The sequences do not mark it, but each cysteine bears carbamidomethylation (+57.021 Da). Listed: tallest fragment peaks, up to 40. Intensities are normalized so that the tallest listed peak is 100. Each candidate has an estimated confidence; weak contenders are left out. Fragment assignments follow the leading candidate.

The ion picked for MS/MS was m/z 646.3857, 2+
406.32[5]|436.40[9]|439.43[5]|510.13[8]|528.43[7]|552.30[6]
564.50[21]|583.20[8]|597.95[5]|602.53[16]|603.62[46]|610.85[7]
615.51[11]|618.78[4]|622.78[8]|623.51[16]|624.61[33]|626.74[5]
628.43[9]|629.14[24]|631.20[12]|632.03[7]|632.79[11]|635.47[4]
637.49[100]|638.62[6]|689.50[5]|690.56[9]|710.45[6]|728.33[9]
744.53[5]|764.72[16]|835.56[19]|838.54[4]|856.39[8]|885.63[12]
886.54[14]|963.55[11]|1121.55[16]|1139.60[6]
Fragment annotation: y4 at 436.40, y6 +GA at 564.50, y8 +LS at 764.72, y9 +A at 835.56, y10 +Q at 963.55, y13^2 +VGT at 610.85, b6 at 528.43, b8 +LS at 728.33, b10 +GA at 856.39, b13 +GLL at 1139.60, b6-18 at 510.13, b7-18 at 623.51, b8-18 at 710.45, b10-18 at 838.54, y12 or b13-18 at 1121.55, p-18^2 at 637.49
Candidate: AVGTQALSGAGLLK[Label:13C(6)]
Posterior probability: 99%
Mods: a heavy SILAC label on K14
Calculated monoisotopic mass: 1290.7603 Da
Mass error: -2.7 ppm
Explained intensity: 49%
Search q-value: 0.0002
From protein: Sorting nexin-1 (Snx1, Q9WV80)
Protein positions: 273-286
Observed mass: 1290.757 Da

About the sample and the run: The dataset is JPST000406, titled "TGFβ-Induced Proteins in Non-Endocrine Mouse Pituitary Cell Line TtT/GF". The biological source of the sample is Mus musculus. Recorded for this sample: strain: TtT/GF; material: cultured cells; silac mix: vehicle (light) and TGFβ (heavy); fraction: fraction 21. The protease used was trypsin. The mass spectrometer used for acquisition was LTQ Orbitrap. Expect fragment mass errors of up to 0.5 m/z.